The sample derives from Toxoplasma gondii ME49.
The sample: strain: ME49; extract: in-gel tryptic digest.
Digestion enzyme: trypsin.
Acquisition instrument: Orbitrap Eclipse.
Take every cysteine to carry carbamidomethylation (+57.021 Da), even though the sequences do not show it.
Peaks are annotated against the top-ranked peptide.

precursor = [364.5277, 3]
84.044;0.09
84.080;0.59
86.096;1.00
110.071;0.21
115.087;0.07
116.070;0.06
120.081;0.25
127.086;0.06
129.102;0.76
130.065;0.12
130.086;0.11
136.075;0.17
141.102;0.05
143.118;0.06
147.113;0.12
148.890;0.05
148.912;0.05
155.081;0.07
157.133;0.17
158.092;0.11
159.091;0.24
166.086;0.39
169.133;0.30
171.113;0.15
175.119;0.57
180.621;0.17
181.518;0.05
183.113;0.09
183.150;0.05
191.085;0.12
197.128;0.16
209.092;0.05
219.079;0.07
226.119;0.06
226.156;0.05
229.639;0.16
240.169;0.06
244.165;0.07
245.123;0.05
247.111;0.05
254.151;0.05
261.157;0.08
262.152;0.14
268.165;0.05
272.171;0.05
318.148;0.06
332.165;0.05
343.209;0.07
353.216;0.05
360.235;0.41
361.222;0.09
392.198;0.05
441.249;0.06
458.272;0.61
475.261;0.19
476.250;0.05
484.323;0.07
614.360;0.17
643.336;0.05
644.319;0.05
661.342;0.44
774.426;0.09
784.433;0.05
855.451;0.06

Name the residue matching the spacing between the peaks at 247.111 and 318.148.
For a gap of 71.037, the match is alanine (A), with residue mass 71.037.

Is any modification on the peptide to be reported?
Yes. To report: oxidation on M2.

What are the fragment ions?
* 175.119 = y1
* 360.235 = y3
* 180.621 = y3++
* 475.261 = y4
* 661.342 = y5
* 774.426 = y6
* 247.111 = b2
* 318.148 = b3
* 158.092 = y1-NH3
* 343.209 = y3-NH3
* 643.336 = y5-H2O
* 644.319 = y5-NH3
* 183.113 = b2-CH4SO
* 254.151 = b3-CH4SO
* 332.165 = internal M(ox)AI
* 84.080 = K-NH3 immonium
* 86.096 = L/I immonium
* 159.091 = W immonium

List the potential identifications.
1. VM(ox)AIWDGKR: 99%